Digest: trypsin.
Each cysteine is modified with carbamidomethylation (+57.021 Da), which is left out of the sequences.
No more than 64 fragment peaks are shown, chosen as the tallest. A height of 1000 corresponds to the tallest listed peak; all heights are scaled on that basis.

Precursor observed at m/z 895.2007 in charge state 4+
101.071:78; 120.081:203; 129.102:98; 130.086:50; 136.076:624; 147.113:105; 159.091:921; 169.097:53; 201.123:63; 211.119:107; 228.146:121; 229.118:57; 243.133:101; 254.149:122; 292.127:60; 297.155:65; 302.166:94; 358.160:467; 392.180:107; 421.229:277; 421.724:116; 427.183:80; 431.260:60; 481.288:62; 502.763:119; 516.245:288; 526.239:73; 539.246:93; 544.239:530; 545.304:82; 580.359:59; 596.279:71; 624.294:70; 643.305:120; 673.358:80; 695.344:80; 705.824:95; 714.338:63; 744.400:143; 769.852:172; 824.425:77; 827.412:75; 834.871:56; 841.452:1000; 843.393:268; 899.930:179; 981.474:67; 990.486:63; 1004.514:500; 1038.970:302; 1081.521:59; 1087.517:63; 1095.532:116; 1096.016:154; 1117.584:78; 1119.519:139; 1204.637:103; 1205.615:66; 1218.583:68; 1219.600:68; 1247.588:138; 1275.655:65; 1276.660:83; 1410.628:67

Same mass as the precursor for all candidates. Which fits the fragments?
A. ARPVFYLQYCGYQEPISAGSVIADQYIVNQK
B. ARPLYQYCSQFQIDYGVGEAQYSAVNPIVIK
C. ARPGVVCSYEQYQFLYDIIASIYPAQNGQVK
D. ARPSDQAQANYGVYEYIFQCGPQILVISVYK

Option C, ARPGVVCSYEQYQFLYDIIASIYPAQNGQVK. Matches among the b and y ions: 2 for A, 2 for B, 28 for C and 3 for D.

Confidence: almost certain, 99%
Identified fragments: y1 (147.113); y4 (431.260); y5 (545.304); y6 (673.358); y7 (744.400); y8 (841.452); y8²⁺ (421.229); y9 (1004.514); y9²⁺ (502.763); y10 (1117.584); y11 (1204.637); y12 (1275.655); b2 (228.146); b5 (481.288); b6 (580.359); b8 (827.412); b9 (990.486); b10 (1119.519); b11 (1247.588); b11²⁺ (624.294); b12 (1410.628); b12²⁺ (705.824); b13²⁺ (769.852); b14²⁺ (843.393); b15²⁺ (899.930); b16²⁺ (981.474); b17²⁺ (1038.970); b18²⁺ (1095.532); y1-H2O (129.102); y1-NH3 (130.086); y8-NH3 (824.425); b2-NH3 (211.119); b14-NH3²⁺ (834.871); internal-PA (169.097); internal-SI (201.123); internal-DI (229.118); internal-PGV (254.149); internal-QY (292.127); internal-PAQ (297.155); internal-LYD (392.180); internal-FLYD (539.246); internal-PAQNGQ (596.279); imm. Q (101.071); imm. F (120.081); imm. Y (136.076); y12 M+1 (1276.660)